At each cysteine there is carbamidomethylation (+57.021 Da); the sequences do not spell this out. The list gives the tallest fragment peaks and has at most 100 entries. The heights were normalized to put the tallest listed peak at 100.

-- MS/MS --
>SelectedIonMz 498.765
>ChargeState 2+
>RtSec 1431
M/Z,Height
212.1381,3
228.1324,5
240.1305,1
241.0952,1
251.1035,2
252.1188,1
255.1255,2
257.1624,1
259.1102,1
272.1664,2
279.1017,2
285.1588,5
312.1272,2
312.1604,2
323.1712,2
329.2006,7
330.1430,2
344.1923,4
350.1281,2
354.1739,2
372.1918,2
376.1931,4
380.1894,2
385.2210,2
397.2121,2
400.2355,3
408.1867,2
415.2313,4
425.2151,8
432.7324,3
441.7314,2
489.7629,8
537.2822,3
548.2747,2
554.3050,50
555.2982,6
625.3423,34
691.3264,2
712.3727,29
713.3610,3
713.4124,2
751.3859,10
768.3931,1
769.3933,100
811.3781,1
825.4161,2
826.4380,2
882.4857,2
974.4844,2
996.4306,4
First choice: GGIGSAGPAGPR (secure, 99%)
PTMs: none
Chemical formula: C41H69N15O14
Theoretical neutral mass: 995.5148 Da
Bonds covered: 7 of 11
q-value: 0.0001
Order not shown by the fragments: G7-P8, A9-G10, P11-R12
Annotation:
* 228.1324 = b3
* 257.1624 = a4
* 272.1664 = y2
* 285.1588 = b4
* 312.1604 = y3-NH3
* 323.1712 = PAGP internal
* 344.1923 = a5
* 354.1739 = b5-H2O
* 372.1918 = b5
* 376.1931 = y9-H2O++
* 400.2355 = y4
* 425.2151 = b6-H2O
* 432.7324 = y10-H2O++
* 489.7629 = precursor-H2O++
* 537.2822 = y6-NH3
* 554.3050 = y6
* 625.3423 = y7
* 712.3727 = y8
* 751.3859 = y9-H2O
* 769.3933 = y9
* 882.4857 = y10

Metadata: Organism(s): Oncorhynchus mykiss. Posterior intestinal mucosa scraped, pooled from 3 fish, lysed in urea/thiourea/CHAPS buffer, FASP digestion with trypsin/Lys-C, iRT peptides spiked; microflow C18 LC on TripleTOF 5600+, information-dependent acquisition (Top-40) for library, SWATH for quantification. The sample: material: posterior intestinal mucosa; treatment: mock exposure (sterile tryptic soya broth); time: 3 days post exposure; extract: FASP tryptic digest. Proteins were digested with trypsin. Instrument | TripleTOF 5600.